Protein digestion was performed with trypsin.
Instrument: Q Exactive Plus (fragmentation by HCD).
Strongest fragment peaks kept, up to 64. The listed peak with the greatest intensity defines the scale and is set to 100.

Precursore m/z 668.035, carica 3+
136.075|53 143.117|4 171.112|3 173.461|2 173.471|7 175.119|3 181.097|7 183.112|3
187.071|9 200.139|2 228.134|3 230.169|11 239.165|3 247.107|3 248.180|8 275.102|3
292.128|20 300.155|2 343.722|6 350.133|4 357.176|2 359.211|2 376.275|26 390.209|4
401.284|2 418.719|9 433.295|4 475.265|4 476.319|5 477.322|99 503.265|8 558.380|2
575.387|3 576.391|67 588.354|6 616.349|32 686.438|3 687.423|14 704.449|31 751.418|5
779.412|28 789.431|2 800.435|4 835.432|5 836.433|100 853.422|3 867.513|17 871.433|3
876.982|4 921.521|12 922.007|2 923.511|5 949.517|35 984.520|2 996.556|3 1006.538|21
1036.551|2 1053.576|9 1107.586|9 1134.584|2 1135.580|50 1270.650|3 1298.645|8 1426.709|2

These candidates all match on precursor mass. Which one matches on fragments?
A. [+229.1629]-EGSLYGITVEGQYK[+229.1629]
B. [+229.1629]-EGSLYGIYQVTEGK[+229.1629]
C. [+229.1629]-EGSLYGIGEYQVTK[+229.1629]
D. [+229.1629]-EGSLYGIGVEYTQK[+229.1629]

[+229.1629]-EGSLYGIGEYQVTK[+229.1629], labeled C.

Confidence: 99%
Explained peaks:
m/z 136.075: imm Y
m/z 143.117: internal GI-28
m/z 171.112: internal GI
m/z 187.071: internal GE
m/z 200.139: internal QV-28
m/z 228.134: internal QV
m/z 230.169: intact tag
m/z 239.165: y2^2+
m/z 292.128: internal YQ
m/z 300.155: internal IGE
m/z 343.722: y4-18^2+
m/z 350.133: internal GEY
m/z 357.176: internal GIGE
m/z 359.211: b1
m/z 376.275: y1
m/z 477.322: y2
m/z 503.265: b3
m/z 558.380: y3-18
m/z 576.391: y3
m/z 588.354: a4
m/z 616.349: b4
m/z 686.438: y4-18
m/z 687.423: y4-17
m/z 704.449: y4
m/z 751.418: a5
m/z 779.412: b5
m/z 836.433: b6
m/z 867.513: y5
m/z 921.521: a7
m/z 949.517: b7
m/z 996.556: y6
m/z 1006.538: b8
m/z 1036.551: y7-17
m/z 1053.576: y7
m/z 1107.586: a9
m/z 1135.580: b9
m/z 1270.650: a10
m/z 1298.645: b10
m/z 1426.709: b11